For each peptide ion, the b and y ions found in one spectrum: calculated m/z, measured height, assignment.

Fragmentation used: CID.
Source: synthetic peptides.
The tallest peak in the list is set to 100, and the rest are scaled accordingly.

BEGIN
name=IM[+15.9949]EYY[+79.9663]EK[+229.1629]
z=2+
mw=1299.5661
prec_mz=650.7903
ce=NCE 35
Mass | height | Annotation
261.127 | 34 | b2+
376.276 | 50 | y1+
390.169 | 41 | b3+
456.209 | 8 | y4++
505.318 | 59 | y2+
520.731 | 13 | y5++
553.233 | 32 | b4+
594.248 | 91 | y6++
748.348 | 99 | y3+
796.262 | 23 | b5+
911.411 | 100 | y4+
925.305 | 18 | b6+
1040.454 | 10 | y5+
1187.489 | 2 | y6+
END

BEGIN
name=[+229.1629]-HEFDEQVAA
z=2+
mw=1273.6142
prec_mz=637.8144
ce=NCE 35
Mass | height | Annotation
260.160 | 2 | y3+
367.229 | 2 | b1+
379.687 | 2 | b4++
388.219 | 1 | y4+
444.208 | 4 | b5++
496.272 | 2 | b2+
557.772 | 92 | b7++
593.291 | 100 | b8++
643.340 | 3 | b3+
758.367 | 7 | b4+
887.410 | 8 | b5+
1015.468 | 16 | b6+
1114.537 | 3 | b7+
END

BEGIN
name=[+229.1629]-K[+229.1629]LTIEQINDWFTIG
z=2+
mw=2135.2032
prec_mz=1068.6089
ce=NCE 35
Mass | height | Annotation
587.428 | 2 | b1+
642.918 | 7 | b7++
699.940 | 6 | b8++
700.512 | 3 | b2+
757.453 | 77 | b9++
801.560 | 3 | b3+
850.493 | 28 | b10++
852.389 | 1 | y7+
914.644 | 8 | b4+
924.027 | 55 | b11++
965.473 | 100 | y8+
974.551 | 44 | b12++
1031.093 | 16 | b13++
1043.687 | 7 | b5+
1171.745 | 5 | b6+
1284.829 | 8 | b7+
1398.872 | 3 | b8+
1513.899 | 7 | b9+
1699.978 | 3 | b10+
1847.047 | 1 | b11+
END

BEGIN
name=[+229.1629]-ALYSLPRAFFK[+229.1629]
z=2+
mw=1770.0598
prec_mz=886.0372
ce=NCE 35
Mass | height | Annotation
301.207 | 37 | b1+
376.276 | 29 | y1+
414.291 | 52 | b2+
449.279 | 1 | y5++
497.805 | 10 | y6++
515.816 | 5 | b7++
523.344 | 21 | y2+
551.335 | 2 | b8++
554.347 | 6 | y7++
577.355 | 56 | b3+
597.863 | 9 | y8++
624.869 | 9 | b9++
664.387 | 68 | b4+
670.413 | 21 | y3+
679.395 | 12 | y9++
698.403 | 18 | b10++
735.937 | 16 | y10++
741.450 | 39 | y4+
777.471 | 68 | b5+
874.524 | 2 | b6+
897.551 | 5 | y5+
994.604 | 100 | y6+
1030.625 | 19 | b7+
1101.662 | 5 | b8+
1107.688 | 27 | y7+
1194.720 | 62 | y8+
1248.730 | 14 | b9+
1357.783 | 64 | y9+
1395.799 | 24 | b10+
1470.867 | 44 | y10+
END

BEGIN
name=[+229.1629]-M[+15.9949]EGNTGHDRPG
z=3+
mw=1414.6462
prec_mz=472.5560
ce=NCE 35
Mass | height | Annotation
291.143 | 100 | y5++
319.654 | 50 | y6++
329.193 | 25 | y3+
370.178 | 50 | y7++
427.199 | 25 | y8++
444.220 | 100 | y4+
455.710 | 75 | y9++
486.724 | 25 | b7++
506.248 | 50 | b2+
544.237 | 25 | b8++
581.279 | 100 | y5+
622.288 | 50 | b9++
638.300 | 100 | y6+
677.313 | 50 | b4+
835.382 | 25 | b6+
END